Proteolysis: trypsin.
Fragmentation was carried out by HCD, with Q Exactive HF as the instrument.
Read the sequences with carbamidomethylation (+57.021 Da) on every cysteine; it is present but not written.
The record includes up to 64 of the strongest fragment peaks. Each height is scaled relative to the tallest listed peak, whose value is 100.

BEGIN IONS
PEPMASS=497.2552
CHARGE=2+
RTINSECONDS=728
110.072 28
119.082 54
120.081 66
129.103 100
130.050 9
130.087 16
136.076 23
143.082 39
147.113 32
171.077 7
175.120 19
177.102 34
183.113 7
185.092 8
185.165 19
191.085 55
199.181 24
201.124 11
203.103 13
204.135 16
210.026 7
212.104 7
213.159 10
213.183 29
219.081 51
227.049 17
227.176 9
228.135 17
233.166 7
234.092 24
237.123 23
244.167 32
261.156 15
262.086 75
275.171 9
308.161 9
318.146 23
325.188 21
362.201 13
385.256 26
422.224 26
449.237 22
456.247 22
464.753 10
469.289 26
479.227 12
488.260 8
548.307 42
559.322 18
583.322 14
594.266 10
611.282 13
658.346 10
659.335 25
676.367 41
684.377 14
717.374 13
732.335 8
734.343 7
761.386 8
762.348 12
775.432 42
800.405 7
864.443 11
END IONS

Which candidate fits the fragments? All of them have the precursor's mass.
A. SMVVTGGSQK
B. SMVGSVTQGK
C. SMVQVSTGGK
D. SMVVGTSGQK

Select C (SMVQVSTGGK).

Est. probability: 0.99
Peak labels: y1-H2O (129.10); a2 (191.09); b2 (219.08); y8 (775.43); y6 (548.31); y7 (676.37); y1 (147.11); y7-NH3 (659.34); b3 (318.15); y5 (449.24); y2 (204.14); y1-NH3 (130.09); y3 (261.16); y4 (362.20)